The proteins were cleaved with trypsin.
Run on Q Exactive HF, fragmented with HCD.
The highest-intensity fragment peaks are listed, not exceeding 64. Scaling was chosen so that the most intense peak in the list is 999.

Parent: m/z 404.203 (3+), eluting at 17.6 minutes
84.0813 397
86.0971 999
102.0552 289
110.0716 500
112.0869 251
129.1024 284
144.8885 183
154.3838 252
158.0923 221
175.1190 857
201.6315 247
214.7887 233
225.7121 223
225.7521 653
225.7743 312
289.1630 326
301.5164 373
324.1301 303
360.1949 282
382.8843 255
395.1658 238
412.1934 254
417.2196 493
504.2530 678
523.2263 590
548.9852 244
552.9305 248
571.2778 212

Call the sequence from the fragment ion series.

A neutral mass of 1209.587 Da follows from the precursor at m/z 404.203 with charge 3+.

Reading from the C-terminal end, the y series starts at water plus a proton (19.018):
y1 175.1190: +156.1012 = R
y 289.1630: +114.0440 = maybe N, or G + G
y 360.1949: +71.0319 = A
y 417.2196: +57.0247 = G
y 504.2530: +87.0334 = S
Remainder from the last y ion to MH+: 706.34 = unidentified residues

b series, read from the N-terminus, starting from a proton (1.007):
b 324.1301: +323.1228 = tentatively H + W, order unknown
b 395.1658: +71.0357 = A
b 523.2263: +128.0605 = Q

Across the two ladders, b 523.2263 to the complement of y 504.2530: 184.12 = tentatively A + L/I, order unknown

Together the steps give [323.1228 Da]AQ[184.12 Da]SGA[114.0440 Da]R, with each open stretch written as its mass.

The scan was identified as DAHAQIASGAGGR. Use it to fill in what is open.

Gap 323.1228 -> DAH (323.123)
Gap 184.12 -> IA (184.121)
Gap 114.0440 -> GG (114.043)
Calculated mass 1209.585 Da; observed 1209.587 Da.

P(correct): 0.99
Peak assignments: 86.10 = imm L/I | 110.07 = imm H | 112.09 = imm R-NH3 | 158.09 = y1-NH3 | 175.12 = y1 | 289.16 = y3 | 324.13 = b3 | 360.19 = y4 | 395.17 = b4 | 417.22 = y5 | 504.25 = y6 | 523.23 = b5